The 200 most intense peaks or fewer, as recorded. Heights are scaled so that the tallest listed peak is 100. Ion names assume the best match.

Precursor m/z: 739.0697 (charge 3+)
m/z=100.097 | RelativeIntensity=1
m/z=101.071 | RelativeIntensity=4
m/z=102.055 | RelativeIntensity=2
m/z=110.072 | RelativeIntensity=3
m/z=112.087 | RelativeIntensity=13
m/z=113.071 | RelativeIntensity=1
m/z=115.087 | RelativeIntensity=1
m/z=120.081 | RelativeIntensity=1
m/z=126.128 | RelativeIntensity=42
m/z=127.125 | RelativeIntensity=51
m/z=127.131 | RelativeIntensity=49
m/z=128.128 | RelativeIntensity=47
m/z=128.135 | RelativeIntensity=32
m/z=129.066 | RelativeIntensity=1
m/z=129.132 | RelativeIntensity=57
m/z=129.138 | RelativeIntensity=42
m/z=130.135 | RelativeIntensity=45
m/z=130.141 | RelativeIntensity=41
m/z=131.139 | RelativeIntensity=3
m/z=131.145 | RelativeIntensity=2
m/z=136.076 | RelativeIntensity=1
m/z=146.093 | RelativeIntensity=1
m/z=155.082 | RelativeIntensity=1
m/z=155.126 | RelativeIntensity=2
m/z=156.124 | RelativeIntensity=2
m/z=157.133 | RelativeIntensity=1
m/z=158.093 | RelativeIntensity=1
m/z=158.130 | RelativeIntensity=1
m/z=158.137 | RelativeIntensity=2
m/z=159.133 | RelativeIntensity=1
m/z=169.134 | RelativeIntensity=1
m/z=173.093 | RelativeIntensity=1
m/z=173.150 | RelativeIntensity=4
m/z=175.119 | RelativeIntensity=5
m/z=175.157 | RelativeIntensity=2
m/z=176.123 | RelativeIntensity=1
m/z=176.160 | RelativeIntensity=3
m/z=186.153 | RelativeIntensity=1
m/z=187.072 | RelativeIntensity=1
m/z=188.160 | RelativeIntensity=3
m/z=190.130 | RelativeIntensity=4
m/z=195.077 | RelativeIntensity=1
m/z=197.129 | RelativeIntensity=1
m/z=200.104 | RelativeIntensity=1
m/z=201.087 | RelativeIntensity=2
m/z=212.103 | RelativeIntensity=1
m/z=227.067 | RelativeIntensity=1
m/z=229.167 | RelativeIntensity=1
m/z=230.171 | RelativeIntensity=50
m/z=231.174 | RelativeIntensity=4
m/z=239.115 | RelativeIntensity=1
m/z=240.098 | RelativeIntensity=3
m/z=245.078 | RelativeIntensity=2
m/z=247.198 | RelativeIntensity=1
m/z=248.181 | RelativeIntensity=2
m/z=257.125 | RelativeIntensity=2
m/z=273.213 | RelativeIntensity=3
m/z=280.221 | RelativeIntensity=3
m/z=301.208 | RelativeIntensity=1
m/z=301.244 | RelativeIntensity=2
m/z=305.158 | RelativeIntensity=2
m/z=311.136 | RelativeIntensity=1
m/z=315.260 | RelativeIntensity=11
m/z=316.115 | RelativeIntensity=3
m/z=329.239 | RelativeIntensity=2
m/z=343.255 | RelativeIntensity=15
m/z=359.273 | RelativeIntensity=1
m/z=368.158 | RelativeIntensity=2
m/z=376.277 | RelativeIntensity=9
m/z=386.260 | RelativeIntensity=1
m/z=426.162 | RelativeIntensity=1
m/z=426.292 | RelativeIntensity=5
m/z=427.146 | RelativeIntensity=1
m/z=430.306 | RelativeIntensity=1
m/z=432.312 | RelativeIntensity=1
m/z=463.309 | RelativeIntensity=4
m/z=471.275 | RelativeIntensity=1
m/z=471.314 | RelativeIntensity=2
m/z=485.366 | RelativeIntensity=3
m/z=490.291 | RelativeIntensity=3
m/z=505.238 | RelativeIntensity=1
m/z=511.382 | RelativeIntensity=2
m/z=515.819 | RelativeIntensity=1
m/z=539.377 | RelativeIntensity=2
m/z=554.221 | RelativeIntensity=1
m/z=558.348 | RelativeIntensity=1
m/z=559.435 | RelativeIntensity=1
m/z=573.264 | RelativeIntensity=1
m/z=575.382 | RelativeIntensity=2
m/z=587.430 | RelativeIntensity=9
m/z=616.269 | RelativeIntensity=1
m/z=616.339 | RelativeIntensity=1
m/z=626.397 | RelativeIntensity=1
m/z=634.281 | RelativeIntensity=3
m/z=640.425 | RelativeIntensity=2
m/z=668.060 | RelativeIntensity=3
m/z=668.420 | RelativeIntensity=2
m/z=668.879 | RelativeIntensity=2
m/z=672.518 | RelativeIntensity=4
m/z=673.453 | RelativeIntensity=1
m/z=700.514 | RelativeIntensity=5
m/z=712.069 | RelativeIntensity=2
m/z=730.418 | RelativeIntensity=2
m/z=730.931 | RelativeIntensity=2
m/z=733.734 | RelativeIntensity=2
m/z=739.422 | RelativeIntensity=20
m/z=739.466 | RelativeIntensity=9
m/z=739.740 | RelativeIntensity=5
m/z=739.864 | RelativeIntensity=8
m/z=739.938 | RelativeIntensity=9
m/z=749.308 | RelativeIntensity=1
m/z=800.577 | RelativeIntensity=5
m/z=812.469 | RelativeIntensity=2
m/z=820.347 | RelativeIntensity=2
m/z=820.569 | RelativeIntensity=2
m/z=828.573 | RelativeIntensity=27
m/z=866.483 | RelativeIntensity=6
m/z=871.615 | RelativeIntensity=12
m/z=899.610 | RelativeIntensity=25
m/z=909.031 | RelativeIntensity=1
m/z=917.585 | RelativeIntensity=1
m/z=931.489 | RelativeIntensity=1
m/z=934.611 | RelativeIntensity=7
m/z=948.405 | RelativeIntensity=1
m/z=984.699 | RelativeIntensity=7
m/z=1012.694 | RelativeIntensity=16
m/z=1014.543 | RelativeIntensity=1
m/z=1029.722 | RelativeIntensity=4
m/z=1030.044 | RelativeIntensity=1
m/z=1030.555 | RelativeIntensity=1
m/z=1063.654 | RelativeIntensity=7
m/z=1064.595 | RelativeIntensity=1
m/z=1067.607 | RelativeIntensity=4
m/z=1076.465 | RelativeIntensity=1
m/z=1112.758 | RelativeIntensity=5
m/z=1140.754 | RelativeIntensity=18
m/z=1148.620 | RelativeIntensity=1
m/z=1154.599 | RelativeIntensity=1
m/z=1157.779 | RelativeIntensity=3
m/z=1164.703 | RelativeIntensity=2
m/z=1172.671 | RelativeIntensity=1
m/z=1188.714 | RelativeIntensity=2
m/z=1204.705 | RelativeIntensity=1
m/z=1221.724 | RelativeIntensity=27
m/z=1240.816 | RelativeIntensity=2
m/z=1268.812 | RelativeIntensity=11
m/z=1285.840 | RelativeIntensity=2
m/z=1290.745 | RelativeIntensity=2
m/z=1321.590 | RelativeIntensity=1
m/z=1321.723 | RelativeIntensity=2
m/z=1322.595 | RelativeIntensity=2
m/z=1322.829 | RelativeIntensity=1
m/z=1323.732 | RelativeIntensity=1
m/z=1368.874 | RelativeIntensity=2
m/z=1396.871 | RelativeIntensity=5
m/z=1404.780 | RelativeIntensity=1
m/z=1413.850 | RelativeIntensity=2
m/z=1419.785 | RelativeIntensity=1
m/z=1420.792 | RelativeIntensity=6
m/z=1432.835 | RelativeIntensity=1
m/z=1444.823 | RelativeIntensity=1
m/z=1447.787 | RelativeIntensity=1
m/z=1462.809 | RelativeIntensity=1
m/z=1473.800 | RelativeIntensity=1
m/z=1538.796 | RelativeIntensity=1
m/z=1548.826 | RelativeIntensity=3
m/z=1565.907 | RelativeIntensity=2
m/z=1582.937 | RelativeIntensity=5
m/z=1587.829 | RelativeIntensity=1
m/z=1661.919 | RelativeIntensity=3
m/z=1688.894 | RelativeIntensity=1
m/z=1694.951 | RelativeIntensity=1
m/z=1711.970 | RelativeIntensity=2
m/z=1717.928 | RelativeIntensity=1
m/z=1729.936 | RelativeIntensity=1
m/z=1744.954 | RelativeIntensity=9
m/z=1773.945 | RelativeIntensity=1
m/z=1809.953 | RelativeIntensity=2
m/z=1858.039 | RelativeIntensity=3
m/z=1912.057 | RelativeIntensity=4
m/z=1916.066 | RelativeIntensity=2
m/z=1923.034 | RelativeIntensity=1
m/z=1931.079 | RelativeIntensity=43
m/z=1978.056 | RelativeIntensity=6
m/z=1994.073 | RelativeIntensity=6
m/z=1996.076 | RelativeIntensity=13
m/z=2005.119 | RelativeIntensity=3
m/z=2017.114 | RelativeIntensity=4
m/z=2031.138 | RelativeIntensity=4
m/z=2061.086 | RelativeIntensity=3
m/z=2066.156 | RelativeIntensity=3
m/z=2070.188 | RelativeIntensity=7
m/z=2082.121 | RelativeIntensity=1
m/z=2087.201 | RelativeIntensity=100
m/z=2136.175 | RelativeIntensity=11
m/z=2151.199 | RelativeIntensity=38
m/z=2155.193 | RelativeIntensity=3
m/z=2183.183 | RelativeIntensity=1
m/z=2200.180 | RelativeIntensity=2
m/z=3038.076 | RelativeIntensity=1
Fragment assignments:
y1 +K[+229.1629]: 376.277
y2 +S: 463.309
y3 +K[+229.1629]: 820.569
y4 +N: 934.611
y5 +E: 1063.654
y6 +T: 1164.703
y7 +G: 1221.724
y8^2 +D: 668.879
b1 +[+229.1629]-L: 343.255
b2 +M[+15.9949]: 490.291
y4-NH3: 917.585
y7-NH3: 1204.705
y9-CH4SO: 1419.785
y10-CH4SO: 1548.826
y11-CH4SO: 1661.919
b2-CH4SO: 426.292
b3-CH4SO: 539.377
b4-CH4SO: 668.420
b11-CH4SO: 1688.894
a1: 315.260
a3: 575.382
imm E: 102.055
intact tag: 230.171
tag reporter: 126.128
tag reporter: 127.125
tag reporter: 127.131
tag reporter: 128.128
tag reporter: 128.135
tag reporter: 129.132
tag reporter: 129.138
tag reporter: 130.135
tag reporter: 130.141
tag reporter: 131.139
tag reporter: 131.145
intact tag isotope: 231.174
Proposed peptide: [+229.1629]-LM[+15.9949]IEM[+15.9949]DGTENK[+229.1629]SK[+229.1629], strong
PTMs: a TMT 6/10/11-plex tag on the N-terminus, oxidation on M2, oxidation on M5, a TMT 6/10/11-plex tag on K11 and a TMT 6/10/11-plex tag on K13
Molecular formula: C85[13C]12H166N19[15N]3O31S2
Explained intensity: 46%
Bond coverage: 10 of 12
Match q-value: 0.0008
Protein's organism: Homo sapiens
Neutral mass: 2214.187 Da

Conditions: Derived from Homo sapiens. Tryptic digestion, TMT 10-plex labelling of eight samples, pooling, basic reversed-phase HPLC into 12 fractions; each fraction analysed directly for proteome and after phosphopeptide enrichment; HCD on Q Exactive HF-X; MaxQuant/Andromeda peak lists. Sample details: strain: iPSC line with NKX2-1 GFP and SFTPC tdTomato reporters; material: iPSC-derived alveolar epithelial type 2 cells; genotype: doxycycline-inducible KRAS G12D in AAVS1; extract: whole proteome; tmt mix: doxycycline vs vehicle. Protease for the digest: trypsin. Spectrometer: Q Exactive HF-X. The software merged each recognised isotope cluster into one peak at charge 1.